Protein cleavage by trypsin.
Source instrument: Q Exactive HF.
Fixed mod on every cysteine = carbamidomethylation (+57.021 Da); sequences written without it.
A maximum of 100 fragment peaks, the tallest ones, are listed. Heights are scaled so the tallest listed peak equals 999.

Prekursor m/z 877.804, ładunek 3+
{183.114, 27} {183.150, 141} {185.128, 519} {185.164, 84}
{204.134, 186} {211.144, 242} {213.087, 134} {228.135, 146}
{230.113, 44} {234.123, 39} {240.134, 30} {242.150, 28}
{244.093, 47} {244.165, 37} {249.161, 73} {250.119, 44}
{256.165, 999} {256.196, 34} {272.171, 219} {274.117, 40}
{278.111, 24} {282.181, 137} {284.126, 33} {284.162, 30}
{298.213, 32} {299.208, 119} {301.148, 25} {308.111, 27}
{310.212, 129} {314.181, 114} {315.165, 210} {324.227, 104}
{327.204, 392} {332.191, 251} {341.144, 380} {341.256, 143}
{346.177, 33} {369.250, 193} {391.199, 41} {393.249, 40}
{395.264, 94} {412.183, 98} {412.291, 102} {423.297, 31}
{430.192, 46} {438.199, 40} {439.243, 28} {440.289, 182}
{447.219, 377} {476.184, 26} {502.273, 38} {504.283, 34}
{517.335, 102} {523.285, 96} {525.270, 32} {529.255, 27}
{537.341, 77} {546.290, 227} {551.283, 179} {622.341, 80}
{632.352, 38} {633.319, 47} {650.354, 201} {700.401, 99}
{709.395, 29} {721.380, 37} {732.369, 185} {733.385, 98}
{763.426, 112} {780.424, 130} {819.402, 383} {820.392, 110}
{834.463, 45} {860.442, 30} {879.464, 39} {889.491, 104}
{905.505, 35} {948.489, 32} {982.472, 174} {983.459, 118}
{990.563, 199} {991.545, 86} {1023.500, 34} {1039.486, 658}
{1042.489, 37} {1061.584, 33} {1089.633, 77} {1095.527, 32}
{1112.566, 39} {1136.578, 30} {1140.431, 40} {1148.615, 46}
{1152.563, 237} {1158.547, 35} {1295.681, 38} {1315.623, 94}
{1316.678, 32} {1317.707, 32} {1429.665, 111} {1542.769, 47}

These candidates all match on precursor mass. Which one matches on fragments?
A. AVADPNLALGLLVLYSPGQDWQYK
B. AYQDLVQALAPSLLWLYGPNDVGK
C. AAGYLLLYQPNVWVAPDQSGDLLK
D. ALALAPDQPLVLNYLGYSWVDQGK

(D)
Totals of matched b and y ions: 1 for A, 2 for B, 1 for C and 20 for D.

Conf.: probable, 90%
Marked peaks: 183.150 is PL-CO internal | 185.128 is b2 | 204.134 is y2 | 211.144 is PL internal | 213.087 is PD internal | 228.135 is LN internal | 244.093 is DQ internal | 256.165 is b3 | 274.117 is SW internal | 282.181 is LAP internal | 284.126 is APD internal | 298.213 is LAL internal | 310.212 is PLV internal | 314.181 is y3-H2O | 315.165 is y3-NH3 | 327.204 is VLN internal | 332.191 is y3 | 341.144 is PDQ internal | 341.256 is a4 | 369.250 is b4 | 391.199 is LNY internal | 412.183 is APDQ internal | 412.291 is a5 | 423.297 is PLVL internal | 430.192 is y4-NH3 | 438.199 is PDQP internal | 440.289 is b5 | 447.219 is y4 | 504.283 is LNYL internal | 529.255 is y5-NH3 | 537.341 is b6 | 546.290 is y5 | 551.283 is PDQPL internal | 650.354 is PDQPLV internal | 700.401 is PLVLNY internal | 732.369 is y6 | 780.424 is b8 | 819.402 is y7 | 860.442 is b9-NH3 | 982.472 is y8 | 990.563 is b10 | 1039.486 is y9 | 1089.633 is b11 | 1152.563 is y10 | 1315.623 is y11 | 1429.665 is y12 | 1542.769 is y13